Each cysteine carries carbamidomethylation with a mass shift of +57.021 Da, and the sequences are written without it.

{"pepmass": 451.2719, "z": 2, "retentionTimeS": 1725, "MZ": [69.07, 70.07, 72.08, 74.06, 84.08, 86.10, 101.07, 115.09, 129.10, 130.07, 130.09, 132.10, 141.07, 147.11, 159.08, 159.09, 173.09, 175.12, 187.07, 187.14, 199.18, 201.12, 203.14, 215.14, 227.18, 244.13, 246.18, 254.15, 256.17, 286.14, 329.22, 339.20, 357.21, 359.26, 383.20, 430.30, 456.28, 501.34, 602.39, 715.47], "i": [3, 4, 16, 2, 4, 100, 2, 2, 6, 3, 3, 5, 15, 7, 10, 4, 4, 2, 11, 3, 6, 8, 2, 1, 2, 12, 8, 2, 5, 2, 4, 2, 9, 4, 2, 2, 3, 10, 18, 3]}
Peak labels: 72.08 -> immonium V; 74.06 -> immonium T; 84.08 -> immonium K-NH3; 86.10 -> immonium L/I; 129.10 -> y1-H2O; 130.09 -> y1-NH3; 147.11 -> y1; 159.08 -> a2; 173.09 -> internal-TA; 187.07 -> b2; 187.14 -> internal-IT-CO; 215.14 -> internal-IT; 244.13 -> internal-TAA; 246.18 -> y2; 256.17 -> internal-AAL; 357.21 -> internal-ITAA; 359.26 -> y3; 383.20 -> b4-H2O; 430.30 -> y4; 501.34 -> y5; 602.39 -> y6; 715.47 -> y7
Candidate sequences: {"ADITAALVK": "99%"}
Modifications: none; Calculated mass: 900.5280 Da; Mass error: +1.3 ppm; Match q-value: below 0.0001; Measured neutral mass: 900.529 Da; Residues the ladder does not order: A1-D2

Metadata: Cleaved with trypsin. MS2 spectra: HCD, acquired on Q Exactive HF.